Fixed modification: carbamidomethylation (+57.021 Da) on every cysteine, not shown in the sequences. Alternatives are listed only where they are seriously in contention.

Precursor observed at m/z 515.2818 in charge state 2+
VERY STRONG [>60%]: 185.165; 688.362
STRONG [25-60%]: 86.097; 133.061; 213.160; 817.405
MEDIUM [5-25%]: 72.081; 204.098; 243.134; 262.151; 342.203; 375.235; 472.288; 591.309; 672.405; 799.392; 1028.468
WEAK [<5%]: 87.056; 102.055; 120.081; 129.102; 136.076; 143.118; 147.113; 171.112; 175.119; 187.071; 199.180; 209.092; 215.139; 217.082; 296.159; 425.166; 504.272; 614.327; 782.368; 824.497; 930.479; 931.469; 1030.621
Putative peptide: VIEPSELSR - 0.99
Monoisotopic mass: 1028.5502 Da | Bonds covered: 7 of 8 | Neutral mass: 1028.549 Da | Stretches of unproven order: V1-I2
Peak labels: 688.36 = y6; 185.17 = a2; 213.16 = b2; 817.41 = y7; 86.10 = Imm-L/I; 72.08 = Imm-V; 375.24 = y3; 591.31 = y5; 262.15 = y2; 799.39 = y7-H2O; 342.20 = b3; 243.13 = int(IE); 175.12 = y1; 217.08 = int(SE); 504.27 = y4; 215.14 = int(IE-CO); 102.06 = Imm-E; 296.16 = y5²⁺

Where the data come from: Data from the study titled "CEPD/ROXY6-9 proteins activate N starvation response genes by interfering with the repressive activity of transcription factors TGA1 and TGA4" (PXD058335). The analysed material came from Arabidopsis thaliana. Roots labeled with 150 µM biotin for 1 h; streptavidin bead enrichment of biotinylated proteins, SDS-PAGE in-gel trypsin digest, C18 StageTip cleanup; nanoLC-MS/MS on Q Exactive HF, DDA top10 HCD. Recorded for this sample: strain: Col-0; material: root; treatment: biotin 150 µM, 1 h; extract: streptavidin pull-down of biotinylated proteins. The digest was prepared with trypsin. The spectra were recorded on Q Exactive HF. The peak lists were processed by MaxQuant, which moves fragments of known charge to their 1+ m/z.